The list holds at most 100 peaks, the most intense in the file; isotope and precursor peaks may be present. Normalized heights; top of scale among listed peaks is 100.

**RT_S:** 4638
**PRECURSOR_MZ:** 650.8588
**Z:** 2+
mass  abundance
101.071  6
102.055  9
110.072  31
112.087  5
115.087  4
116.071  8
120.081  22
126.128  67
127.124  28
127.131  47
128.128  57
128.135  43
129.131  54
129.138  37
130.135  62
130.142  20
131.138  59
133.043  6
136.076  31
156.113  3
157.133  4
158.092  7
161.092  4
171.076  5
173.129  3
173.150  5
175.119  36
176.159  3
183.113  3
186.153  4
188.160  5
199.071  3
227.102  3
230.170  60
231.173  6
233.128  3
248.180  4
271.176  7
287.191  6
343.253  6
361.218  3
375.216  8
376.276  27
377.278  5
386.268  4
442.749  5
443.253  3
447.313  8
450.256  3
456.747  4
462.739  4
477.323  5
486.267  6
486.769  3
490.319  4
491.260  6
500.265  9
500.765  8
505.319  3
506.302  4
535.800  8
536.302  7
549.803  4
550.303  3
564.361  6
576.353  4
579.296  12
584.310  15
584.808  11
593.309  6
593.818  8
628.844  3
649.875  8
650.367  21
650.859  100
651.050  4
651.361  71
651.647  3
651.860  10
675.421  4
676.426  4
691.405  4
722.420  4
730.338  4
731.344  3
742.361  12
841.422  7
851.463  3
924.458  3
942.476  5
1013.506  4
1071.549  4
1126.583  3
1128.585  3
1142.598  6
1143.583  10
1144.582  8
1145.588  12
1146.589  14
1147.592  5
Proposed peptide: [TMT6plex]-GYEYVTALR
Probability: 99%
Monoisotopic mass: 1299.7026 Da; Intensity explained: 66%; Cleavages seen: 8 of 8; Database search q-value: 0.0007; Observed mass: 1299.703 Da
Annotation: 650.859 = prec²⁺ | 651.361 = prec²⁺ 13C | 126.128 = reporter | 130.135 = reporter | 230.170 = cleaved tag | 131.138 = reporter | 128.128 = reporter | 129.131 = reporter | 127.131 = reporter | 128.135 = reporter | 129.138 = reporter | 175.119 = y1 | 136.076 = imm(Y) | 127.124 = reporter | 130.142 = reporter | 742.361 = b4 | 579.296 = b3 | 651.860 = prec²⁺ 13C2 | 102.055 = imm(E) | 841.422 = b5 | 271.176 = y2-NH3 | 158.092 = y1-NH3 | 287.191 = b1 | 231.173 = cleaved tag 13C | 112.087 = imm(R-NH3) | 942.476 = b6 | 1013.506 = b7 | 722.420 = y6 | 851.463 = y7 | 924.458 = b6-H2O | 450.256 = b2

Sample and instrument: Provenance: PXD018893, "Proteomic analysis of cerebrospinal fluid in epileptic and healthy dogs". The material is from Canis lupus familiaris. Proteins were digested with trypsin. Data were collected on Q Exactive Plus.